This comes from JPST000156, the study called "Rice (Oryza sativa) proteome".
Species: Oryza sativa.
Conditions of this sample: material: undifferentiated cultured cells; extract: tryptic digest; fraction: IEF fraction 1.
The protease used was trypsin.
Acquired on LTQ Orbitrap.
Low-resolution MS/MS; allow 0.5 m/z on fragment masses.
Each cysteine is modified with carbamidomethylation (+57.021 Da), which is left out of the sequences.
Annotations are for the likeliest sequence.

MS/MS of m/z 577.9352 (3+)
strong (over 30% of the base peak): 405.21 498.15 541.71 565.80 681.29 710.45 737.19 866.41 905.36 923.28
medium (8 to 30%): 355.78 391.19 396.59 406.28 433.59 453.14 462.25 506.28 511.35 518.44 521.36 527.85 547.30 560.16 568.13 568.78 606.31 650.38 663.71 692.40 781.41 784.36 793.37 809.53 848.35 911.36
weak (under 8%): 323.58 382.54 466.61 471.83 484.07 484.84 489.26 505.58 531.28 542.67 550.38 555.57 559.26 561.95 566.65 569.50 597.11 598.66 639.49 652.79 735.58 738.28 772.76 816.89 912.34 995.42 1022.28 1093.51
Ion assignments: 923.28 [y(9)], 710.45 [b(7)], 737.19 [y(7)], 541.71 [b(11)++], 866.41 [y(8)], 498.15 [b(10)++], 405.21 [b(8)++], 809.53 [b(8)], 650.38 [y(6)], 663.71 [b(13)++], 355.78 [b(7)++], 511.35 [b(5)], 433.59 [y(8)++ or b(9)++], 521.36 [y(5)], 606.31 [b(12)++], 462.25 [y(9)++], 793.37 [b(16)++ or y(16)-H2O++], 692.40 [b(14)++ or b(7)-H2O], 547.30 [y(11)++], 784.36 [b(16)-H2O++], 639.49 [b(6)], 738.28 [y(7) M+1], 1093.51 [y(11)], 995.42 [b(10)]
Proposed peptide: KPDAVQAVGESEDGSDK (confident)
Modifications: none; Elemental formula: C70H114N20O31; Calculated mass: 1730.7959 Da; Explained intensity: 61%; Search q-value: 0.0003; Source protein: Os02g0439700 protein (Os02g0439700, Q0E1I1); Location: 409-425